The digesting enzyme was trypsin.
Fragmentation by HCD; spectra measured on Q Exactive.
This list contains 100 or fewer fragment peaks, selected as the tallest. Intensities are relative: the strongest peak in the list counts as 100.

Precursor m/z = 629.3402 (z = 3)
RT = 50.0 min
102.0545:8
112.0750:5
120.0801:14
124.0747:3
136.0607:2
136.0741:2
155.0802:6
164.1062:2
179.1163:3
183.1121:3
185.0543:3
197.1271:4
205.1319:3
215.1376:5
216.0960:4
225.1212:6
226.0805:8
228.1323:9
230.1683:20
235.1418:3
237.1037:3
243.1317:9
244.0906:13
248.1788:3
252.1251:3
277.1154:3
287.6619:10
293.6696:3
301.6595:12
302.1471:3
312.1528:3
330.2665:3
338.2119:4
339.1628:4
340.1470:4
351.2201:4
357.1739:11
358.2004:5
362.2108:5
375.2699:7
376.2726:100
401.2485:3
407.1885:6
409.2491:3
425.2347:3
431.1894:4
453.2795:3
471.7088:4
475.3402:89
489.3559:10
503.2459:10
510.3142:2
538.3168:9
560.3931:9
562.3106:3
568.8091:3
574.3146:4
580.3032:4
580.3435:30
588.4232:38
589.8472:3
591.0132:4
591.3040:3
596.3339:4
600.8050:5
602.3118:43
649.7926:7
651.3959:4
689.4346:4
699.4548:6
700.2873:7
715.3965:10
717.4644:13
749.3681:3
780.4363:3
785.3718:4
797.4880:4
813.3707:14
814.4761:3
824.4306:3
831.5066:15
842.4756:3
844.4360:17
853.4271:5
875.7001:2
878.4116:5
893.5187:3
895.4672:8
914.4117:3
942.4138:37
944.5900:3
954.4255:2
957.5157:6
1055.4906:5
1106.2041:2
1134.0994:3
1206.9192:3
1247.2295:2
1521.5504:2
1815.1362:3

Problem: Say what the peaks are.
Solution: y1 376.2726 | y2 475.3402 | y3 588.4232 | y4 717.4644 | y5 831.5066 | y6 944.5900 | b4 700.2873 | b5 813.3707 | b6 942.4138 | b7 1055.4906 | y4-H2O 699.4548 | y5-NH3 814.4761 | b3-H3PO4 503.2459 | b4-H3PO4 602.3118 | b5-H3PO4 715.3965 | b5-CH4SO 749.3681 | b6-H3PO4 844.4360 | b6-CH4SO 878.4116 | b7-H3PO4 957.5157 | a5 785.3718 | a6 914.4117 | LE-CO internal 215.1376 | NE-CO internal 216.0960 | LE-H2O internal 225.1212 | NE-H2O internal 226.0805 | LN internal 228.1323 | LE internal 243.1317 | NE internal 244.0906 | ELN-H2O internal 339.1628 | ELN internal 357.1739 | imm E 102.0545 | tag ion 230.1683

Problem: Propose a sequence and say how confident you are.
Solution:
- [TMT6plex]-GM[Oxidation]S[Phospho]VLELNELVK[TMT6plex]	secure

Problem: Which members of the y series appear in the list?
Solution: y1, y2, y3, y4, y5 and y6.